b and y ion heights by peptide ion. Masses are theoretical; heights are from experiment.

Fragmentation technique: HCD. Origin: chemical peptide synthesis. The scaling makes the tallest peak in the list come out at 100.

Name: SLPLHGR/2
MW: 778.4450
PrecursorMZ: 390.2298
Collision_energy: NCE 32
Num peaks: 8
175.119 36 y1
201.123 46 b2
232.140 13 y2
241.645 9 y4²⁺
290.172 43 y5²⁺
369.199 70 y3
482.283 40 y4
579.336 100 y5

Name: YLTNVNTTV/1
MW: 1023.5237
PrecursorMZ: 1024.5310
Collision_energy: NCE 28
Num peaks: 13
219.134 6 y2
277.155 32 b2
320.182 3 y3
378.202 19 b3
434.225 10 y4
492.245 45 b4
533.293 5 y5
591.314 100 b5
647.336 8 y6
705.357 22 b6
748.384 7 y7
806.404 23 b7
907.452 9 b8

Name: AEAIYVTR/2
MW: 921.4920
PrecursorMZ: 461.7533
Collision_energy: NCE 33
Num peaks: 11
175.119 20 y1
201.087 77 b2
269.653 2 y4²⁺
272.124 38 b3
276.167 8 y2
375.235 21 y3
385.208 2 b4
538.298 100 y4
651.382 38 y5
722.420 96 y6
851.462 5 y7

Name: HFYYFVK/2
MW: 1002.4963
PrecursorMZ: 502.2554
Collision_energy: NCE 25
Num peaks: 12
147.113 90 y1
246.181 25 y2
285.135 63 b2
379.668 3 b5²⁺
393.250 13 y3
448.198 13 b3
556.313 12 y4
611.261 44 b4
719.376 73 y5
758.330 88 b5
857.398 69 b6
866.445 100 y6

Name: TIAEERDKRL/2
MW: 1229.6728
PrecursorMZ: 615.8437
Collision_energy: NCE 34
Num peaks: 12
215.139 9 b2
286.176 4 b3
288.203 2 y2
344.217 7 y5²⁺
408.738 11 y6²⁺
416.298 98 y3
508.778 4 y8²⁺
531.325 2 y4
550.296 11 b9²⁺
700.362 2 b6
815.389 100 b7
943.484 4 b8

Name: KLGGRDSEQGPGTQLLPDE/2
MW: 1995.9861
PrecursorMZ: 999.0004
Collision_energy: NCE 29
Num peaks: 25
242.186 2 b2
263.087 7 y2
360.140 75 y3
473.224 17 y4
512.330 1 b5
591.797 2 b12²⁺
627.357 7 b6
642.321 11 b13²⁺
706.350 40 b14²⁺
714.389 2 b7
762.892 70 b15²⁺
819.434 100 b16²⁺
843.432 8 b8
867.960 3 b17²⁺
925.474 12 b18²⁺
934.953 2 y18²⁺
969.489 2 y9
971.490 10 b9
1026.510 2 y10
1028.512 10 b10
1182.586 3 b12
1283.611 4 y12
1411.692 3 b14
1524.776 3 b15
1637.861 2 b16

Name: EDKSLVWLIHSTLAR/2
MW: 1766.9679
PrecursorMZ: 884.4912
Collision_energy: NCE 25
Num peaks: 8
547.320 33 y5
672.356 33 b6
684.379 50 y6
762.456 50 y13²⁺
797.463 50 y7
910.547 50 y8
1096.626 100 y9
1195.695 50 y10

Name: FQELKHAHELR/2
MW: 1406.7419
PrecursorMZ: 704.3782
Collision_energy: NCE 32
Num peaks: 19
175.119 25 y1
276.134 44 b2
288.203 22 y2
381.704 7 y6²⁺
405.177 50 b3
417.246 8 y3
502.293 25 y8²⁺
518.261 7 b4
554.305 24 y4
566.815 14 y9²⁺
625.342 40 y5
630.844 8 y10²⁺
762.401 100 y6
854.452 5 b7
890.495 40 y7
1003.580 20 y8
1120.553 8 b9
1132.622 28 y9
1233.637 6 b10

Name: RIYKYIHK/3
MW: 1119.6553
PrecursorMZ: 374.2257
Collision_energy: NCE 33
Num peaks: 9
147.113 55 y1
270.192 100 b2
284.172 88 y2
397.256 41 y3
433.256 91 b3
487.782 17 b7²⁺
560.319 45 y4
561.351 79 b4
724.414 17 b5

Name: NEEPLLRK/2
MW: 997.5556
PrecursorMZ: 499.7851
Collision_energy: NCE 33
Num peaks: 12
147.113 7 y1
244.093 33 b2
303.214 4 y2
313.721 13 y5²⁺
373.135 15 b3
378.242 1 y6²⁺
416.298 5 y3
442.764 2 y7²⁺
529.382 6 y4
626.435 100 y5
755.477 29 y6
884.520 4 y7

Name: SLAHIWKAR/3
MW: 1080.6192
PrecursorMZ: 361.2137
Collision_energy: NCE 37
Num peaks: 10
175.119 47 y1
201.123 7 b2
246.156 21 y2
374.251 26 y3
405.740 16 y6²⁺
409.219 3 b4
441.259 3 y7²⁺
560.330 100 y4
673.414 83 y5
810.473 4 y6

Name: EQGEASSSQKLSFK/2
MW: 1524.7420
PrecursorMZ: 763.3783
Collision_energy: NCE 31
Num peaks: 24
147.113 30 y1
258.108 59 b2
294.181 35 y2
315.130 28 b3
381.213 49 y3
444.173 8 b4
494.297 30 y4
506.277 11 y9²⁺
515.210 7 b5
541.796 25 y10²⁺
606.317 3 y11²⁺
622.392 24 y5
634.828 55 y12²⁺
698.857 12 y13²⁺
750.451 11 y6
837.483 34 y7
924.515 55 y8
1011.547 100 y9
1032.459 3 b10
1082.584 79 y10
1145.543 10 b11
1211.627 11 y11
1232.575 4 b12
1268.648 80 y12

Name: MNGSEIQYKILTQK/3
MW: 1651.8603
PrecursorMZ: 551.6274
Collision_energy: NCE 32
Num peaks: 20
147.113 26 y1
246.091 26 b2
275.171 12 y2
303.112 4 b3
365.745 2 y6²⁺
376.219 39 y3
447.276 4 y7²⁺
489.303 30 y4
511.306 9 y8²⁺
567.848 29 y9²⁺
602.387 32 y5
632.369 22 y10²⁺
675.885 20 y11²⁺
704.396 100 y12²⁺
730.482 26 y6
761.417 74 y13²⁺
893.545 42 y7
1021.604 35 y8
1134.688 14 y9
1263.731 6 y10